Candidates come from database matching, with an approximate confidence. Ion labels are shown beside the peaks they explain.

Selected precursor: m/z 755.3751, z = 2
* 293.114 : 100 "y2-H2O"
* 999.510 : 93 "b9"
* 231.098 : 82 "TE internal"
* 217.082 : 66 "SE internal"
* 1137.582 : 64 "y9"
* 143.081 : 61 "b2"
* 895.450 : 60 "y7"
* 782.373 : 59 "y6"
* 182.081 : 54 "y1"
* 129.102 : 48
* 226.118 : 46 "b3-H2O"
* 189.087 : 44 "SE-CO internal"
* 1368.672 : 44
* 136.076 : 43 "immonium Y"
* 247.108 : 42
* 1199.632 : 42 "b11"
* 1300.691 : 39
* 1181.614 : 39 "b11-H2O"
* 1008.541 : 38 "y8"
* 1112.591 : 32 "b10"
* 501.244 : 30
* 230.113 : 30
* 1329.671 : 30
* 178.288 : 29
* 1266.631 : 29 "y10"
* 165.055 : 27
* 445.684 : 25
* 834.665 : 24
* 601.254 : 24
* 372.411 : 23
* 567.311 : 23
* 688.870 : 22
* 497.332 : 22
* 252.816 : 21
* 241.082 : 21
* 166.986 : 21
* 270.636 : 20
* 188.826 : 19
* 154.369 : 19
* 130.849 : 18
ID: AATEELLRDLSEY
ID confidence: almost certain
Lower-ranked matches: none close
PTMs: none
Molecular formula: C65H104N16O25
Calculated monoisotopic mass: 1508.7359 Da
Precursor error: -0.1 ppm
Intensity explained: 60%
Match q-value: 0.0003
Source protein: Protein SDA1 homolog (pro-3, Q9NEU2)
Taxon: Caenorhabditis elegans
Measured neutral mass: 1508.736 Da
Residues the ladder does not order: R8-D9

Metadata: Organism(s): Caenorhabditis elegans. Experimental condition: strain: syp-4::ha(ie29); gfp::cosa-1(meIs8); genotype: HA-tagged SYP-4, GFP-tagged COSA-1; material: meiotic nuclei from germline; time: young adult (48 hours after L1); medium: peptone-enriched nematode growth medium with E. coli OP50; treatment: bait: anti-HA antibody (SYP-4::HA); extract: anti-HA immunoprecipitation, in-gel digestion. Peptides were generated by digestion with chymotrypsin.